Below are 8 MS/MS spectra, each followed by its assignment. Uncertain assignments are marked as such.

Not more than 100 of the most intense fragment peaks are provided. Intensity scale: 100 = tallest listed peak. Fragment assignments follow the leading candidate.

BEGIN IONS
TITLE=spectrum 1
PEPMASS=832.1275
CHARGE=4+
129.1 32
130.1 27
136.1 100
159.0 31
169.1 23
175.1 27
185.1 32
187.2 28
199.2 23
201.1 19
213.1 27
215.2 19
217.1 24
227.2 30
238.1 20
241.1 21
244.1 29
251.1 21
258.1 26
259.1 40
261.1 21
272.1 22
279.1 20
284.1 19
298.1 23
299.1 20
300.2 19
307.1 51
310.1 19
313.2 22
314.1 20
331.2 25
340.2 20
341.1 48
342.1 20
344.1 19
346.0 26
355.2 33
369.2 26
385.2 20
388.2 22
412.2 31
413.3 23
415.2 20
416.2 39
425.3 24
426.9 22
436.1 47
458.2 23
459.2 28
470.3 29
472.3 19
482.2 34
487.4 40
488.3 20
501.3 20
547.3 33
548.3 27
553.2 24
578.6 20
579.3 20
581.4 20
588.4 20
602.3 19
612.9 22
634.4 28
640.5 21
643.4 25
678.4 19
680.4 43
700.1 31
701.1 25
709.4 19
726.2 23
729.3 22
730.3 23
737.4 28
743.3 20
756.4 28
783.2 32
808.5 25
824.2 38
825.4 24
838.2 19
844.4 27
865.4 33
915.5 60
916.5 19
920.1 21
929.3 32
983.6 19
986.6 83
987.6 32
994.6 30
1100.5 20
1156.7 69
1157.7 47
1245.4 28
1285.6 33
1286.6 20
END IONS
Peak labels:
331.2  y3 +PSK
487.4  y4 +R
244.1  y4 2+
602.3  y5 +D
730.3  y6 +Q
844.4  y7 +N
915.5  y8 +A
458.2  y8 2+
986.6  y9 +A
1156.7  y11 +GL
1285.6  y12 +E
700.1  y13 2+ +L
756.4  y14 2+ +L
929.3  y17 2+ +ETD
994.6  y18 2+ +M
159.0  b2 +AS
416.2  b4 +QE
129.1  y1-H2O
313.2  y3-H2O
470.3  y4-NH3
729.3  b7-H3PO4
259.1  a3
388.2  a4
643.4  y12 2+ or b6-NH3
916.5  y8 M+1
987.6  y9 M+1
1157.7  y11 M+1
1286.6  y12 M+1
Possible identities:
1. ASQEPFS(ph)PAEDVMETDLLEGLAANQDRPSK (confidence 0.95)
Elemental formula: C137H218N37O55PS
Calculated mass: 3324.4857 Da
Precursor error: -1.5 ppm

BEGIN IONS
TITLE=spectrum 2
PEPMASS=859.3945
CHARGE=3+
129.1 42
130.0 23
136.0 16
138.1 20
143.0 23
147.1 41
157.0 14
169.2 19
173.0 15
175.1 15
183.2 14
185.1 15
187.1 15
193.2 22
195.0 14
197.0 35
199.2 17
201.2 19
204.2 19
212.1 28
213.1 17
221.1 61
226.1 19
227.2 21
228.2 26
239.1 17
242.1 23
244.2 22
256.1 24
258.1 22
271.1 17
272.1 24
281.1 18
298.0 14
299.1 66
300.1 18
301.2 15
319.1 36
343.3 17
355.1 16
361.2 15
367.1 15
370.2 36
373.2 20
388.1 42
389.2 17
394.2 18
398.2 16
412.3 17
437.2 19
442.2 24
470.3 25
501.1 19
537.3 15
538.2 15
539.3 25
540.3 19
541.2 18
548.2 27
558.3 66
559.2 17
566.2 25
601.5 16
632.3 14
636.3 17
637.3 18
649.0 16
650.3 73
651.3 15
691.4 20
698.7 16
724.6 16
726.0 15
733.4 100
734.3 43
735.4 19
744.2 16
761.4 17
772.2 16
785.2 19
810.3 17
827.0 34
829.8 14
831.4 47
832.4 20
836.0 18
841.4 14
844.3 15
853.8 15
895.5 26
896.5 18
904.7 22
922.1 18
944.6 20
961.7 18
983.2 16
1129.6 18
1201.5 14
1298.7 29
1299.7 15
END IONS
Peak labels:
147.1  y1 +K
373.2  y3 +PE
637.3  y5 +PS(ph)
831.4  y7 +PP
143.0  b2 +AA
242.1  b3 +V
299.1  b4 +G
398.2  b5 +V
922.1  b18 2+
129.1  y1-H2O
258.1  y2-H2O
442.2  y4-H3PO4
539.3  y5-H3PO4
733.4  y7-H3PO4
1298.7  y12-H3PO4
281.1  b4-H2O
538.2  b7-H2O
319.1  y5 2+ or y6-H3PO4 2+
636.3  y6-H3PO4 or y16 3+
650.3  y11 2+ or y12-H3PO4 2+
827.0  parent-H3PO4 3+
832.4  y7 M+1
Possible identities:
1. AAVGVTGNDITT(ph)PPNKEPPPS(ph)PEK (confidence 0.70)
2. AAVGVTGNDIT(ph)TPPNKEPPPS(ph)PEK (confidence 0.25)

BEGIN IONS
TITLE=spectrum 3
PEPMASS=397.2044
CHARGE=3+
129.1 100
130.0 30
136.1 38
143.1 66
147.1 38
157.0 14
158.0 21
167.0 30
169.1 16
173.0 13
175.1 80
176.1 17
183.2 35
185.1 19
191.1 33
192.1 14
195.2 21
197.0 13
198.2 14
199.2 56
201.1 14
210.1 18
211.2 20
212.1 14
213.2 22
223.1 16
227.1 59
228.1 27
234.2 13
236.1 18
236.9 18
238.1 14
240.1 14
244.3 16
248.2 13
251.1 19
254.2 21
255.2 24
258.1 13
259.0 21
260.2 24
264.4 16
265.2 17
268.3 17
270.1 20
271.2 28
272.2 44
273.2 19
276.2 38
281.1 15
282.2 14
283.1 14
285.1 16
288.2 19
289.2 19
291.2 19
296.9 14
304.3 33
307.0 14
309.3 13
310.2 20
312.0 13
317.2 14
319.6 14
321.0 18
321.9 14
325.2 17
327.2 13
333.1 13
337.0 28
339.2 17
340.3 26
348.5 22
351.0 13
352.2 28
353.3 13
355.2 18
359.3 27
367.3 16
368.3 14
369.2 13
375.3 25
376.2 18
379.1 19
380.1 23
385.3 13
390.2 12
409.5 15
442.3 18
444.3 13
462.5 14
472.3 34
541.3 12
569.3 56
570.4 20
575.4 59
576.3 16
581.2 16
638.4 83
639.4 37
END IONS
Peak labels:
175.1  y1 +R
276.2  y2 +T
375.3  y3 +V
472.3  y4 +P
325.2  b3 +KVP
Possible identities:
1. KVPEPS(ph)PVTR (confidence 0.98)
Elemental formula: C49H85N14O18P
Calculated mass: 1188.5904 Da
Precursor error: +0.8 ppm

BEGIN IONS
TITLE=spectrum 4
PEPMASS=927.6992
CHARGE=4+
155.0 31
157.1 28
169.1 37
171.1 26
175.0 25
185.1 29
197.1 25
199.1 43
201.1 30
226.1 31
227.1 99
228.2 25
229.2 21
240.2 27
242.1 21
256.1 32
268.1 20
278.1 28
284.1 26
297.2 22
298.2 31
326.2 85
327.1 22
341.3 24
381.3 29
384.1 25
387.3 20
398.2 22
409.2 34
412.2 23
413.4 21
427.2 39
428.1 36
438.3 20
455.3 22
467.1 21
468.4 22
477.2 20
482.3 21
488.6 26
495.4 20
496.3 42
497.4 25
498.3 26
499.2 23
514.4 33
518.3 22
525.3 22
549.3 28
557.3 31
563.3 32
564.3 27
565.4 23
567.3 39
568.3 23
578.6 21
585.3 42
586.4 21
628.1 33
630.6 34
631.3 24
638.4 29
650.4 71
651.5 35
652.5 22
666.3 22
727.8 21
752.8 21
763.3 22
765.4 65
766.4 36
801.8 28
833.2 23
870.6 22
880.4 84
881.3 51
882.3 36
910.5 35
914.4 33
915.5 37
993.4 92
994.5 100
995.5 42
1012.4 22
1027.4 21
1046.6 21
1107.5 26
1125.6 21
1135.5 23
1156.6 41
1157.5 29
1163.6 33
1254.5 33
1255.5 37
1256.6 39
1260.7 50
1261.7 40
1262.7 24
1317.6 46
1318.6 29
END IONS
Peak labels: none made
Possible identities: no confident match

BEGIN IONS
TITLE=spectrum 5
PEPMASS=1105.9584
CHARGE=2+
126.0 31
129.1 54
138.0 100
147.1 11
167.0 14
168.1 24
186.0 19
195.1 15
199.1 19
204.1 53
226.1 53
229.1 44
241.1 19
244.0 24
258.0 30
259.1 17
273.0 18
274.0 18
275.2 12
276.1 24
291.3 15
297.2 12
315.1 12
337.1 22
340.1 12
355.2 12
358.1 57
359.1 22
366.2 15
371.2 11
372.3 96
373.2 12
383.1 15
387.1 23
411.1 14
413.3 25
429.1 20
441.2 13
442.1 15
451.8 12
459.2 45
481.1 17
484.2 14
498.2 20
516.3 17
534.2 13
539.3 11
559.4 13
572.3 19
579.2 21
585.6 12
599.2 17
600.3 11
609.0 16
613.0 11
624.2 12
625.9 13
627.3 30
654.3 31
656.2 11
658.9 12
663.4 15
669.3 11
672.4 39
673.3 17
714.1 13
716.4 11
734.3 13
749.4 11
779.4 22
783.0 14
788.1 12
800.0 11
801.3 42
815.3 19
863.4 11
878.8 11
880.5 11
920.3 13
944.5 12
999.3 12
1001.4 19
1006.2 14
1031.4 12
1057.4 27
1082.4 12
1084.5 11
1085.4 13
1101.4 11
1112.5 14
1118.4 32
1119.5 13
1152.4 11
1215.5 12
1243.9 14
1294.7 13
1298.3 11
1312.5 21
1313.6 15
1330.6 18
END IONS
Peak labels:
147.1  y1 +K
372.3  y3 +PQ
459.2  y4 +S
572.3  y5 +L
815.3  y7 +QD
944.5  y8 +E
1001.4  y9 +G
1330.6  y12 +SEL
749.4  y13 2+ +S(ph)
441.2  b4
498.2  b5 +G
627.3  b6 +E
129.1  y1-H2O
355.2  y3-NH3
199.1  b2-H2O
863.4  b8-H2O
999.3  b10-H3PO4
1112.5  b11-H3PO4
276.1  a3
599.2  a6
714.1  b14-H3PO4 2+ or b7
373.2  y3 M+1
Possible identities:
1. SESHGESS(ph)SELGEQDLSPQK (confidence 0.50)
2. SESHGESSS(ph)ELGEQDLSPQK (confidence 0.45)
3. SESHGES(ph)SSELGEQDLSPQK (confidence 0.05)

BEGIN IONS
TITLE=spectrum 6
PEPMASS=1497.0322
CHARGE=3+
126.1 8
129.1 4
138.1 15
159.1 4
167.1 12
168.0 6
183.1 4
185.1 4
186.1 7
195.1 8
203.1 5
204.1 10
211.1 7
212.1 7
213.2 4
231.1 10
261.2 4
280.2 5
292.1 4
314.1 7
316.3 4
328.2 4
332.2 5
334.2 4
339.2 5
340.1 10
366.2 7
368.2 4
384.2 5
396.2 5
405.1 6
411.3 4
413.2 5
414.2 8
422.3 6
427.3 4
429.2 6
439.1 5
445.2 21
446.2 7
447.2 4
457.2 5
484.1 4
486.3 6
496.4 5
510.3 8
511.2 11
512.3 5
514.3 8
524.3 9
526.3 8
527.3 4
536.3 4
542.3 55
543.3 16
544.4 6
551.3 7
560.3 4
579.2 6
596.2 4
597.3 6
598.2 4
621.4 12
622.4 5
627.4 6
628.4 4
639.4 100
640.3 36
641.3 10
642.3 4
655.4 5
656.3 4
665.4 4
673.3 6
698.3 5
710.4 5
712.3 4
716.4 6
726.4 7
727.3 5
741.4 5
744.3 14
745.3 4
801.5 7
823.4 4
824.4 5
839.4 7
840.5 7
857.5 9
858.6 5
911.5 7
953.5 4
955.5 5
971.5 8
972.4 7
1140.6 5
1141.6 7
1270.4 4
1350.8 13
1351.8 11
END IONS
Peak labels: none made
Possible identities: unassigned

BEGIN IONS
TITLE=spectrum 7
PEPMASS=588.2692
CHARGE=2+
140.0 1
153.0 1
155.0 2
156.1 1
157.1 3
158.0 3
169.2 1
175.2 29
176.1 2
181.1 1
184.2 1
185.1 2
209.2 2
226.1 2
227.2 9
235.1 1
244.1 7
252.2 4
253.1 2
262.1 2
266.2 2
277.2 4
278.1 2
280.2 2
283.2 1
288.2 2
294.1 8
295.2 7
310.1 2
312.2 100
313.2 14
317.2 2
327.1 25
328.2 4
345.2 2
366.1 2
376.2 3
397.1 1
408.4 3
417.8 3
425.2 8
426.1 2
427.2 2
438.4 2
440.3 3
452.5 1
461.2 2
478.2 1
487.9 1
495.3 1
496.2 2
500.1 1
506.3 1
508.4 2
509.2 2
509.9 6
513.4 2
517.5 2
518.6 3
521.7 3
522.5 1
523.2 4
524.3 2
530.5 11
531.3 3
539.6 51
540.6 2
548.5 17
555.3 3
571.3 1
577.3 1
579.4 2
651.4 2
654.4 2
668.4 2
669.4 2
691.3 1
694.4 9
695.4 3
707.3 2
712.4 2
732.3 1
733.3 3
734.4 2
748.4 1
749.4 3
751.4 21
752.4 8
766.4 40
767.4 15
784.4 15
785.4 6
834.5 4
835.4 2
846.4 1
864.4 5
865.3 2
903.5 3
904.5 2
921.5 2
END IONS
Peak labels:
175.2  y1 +R
312.2  y2 +H
425.2  y3 +L
751.4  y6 +DPN
157.1  y1-H2O
158.0  y1-NH3
294.1  y2-H2O
834.5  y7-H3PO4
426.1  y3 M+1
752.4  y6 M+1
835.4  y7-H3PO4 M+1
Possible identities:
1. LET(ph)DPNLHR via the M+1 peak (confidence 0.90)
Elemental formula: C46H76N15O19P
Calculated mass: 1173.5180 Da

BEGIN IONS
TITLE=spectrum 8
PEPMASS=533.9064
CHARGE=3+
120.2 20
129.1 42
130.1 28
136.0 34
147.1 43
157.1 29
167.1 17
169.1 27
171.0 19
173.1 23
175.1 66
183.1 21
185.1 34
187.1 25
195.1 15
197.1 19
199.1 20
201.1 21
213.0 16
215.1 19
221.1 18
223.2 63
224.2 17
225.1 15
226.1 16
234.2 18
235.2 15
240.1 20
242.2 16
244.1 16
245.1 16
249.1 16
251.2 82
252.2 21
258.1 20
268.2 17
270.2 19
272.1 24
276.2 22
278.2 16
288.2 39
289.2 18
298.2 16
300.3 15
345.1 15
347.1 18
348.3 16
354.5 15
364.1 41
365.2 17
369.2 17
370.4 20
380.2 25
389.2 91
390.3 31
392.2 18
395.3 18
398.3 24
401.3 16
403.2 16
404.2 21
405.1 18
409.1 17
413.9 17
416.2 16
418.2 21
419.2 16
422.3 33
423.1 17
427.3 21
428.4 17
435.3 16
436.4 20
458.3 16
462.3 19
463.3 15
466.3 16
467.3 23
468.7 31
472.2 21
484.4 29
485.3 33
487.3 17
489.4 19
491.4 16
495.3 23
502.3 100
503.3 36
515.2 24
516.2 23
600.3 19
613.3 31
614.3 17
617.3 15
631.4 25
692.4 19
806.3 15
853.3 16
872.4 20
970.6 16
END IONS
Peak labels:
175.1  y1 +R
288.2  y2 +I
389.2  y3 +T
502.3  y4 +L
631.4  y5 +E
251.2  b2 +HI
398.3  b3 +F
600.3  b5 +SD
157.1  y1-H2O
270.2  y2-H2O
484.4  y4-H2O
380.2  b3-H2O
467.3  b4-H2O
436.4  b8-H3PO4 2+
223.2  a2
485.3  b4 or b8 2+
120.2  imm. F
390.3  y3 M+1
503.3  y4 M+1
Possible identities:
1. HIFSDDS(ph)SELTIR (confidence 0.65)
2. HIFSDDSS(ph)ELTIR (confidence 0.30)

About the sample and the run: Sample source (organism): Mus musculus. The instrument in this experiment was Orbitrap Fusion Lumos. Fragment tolerance: 0.5 m/z.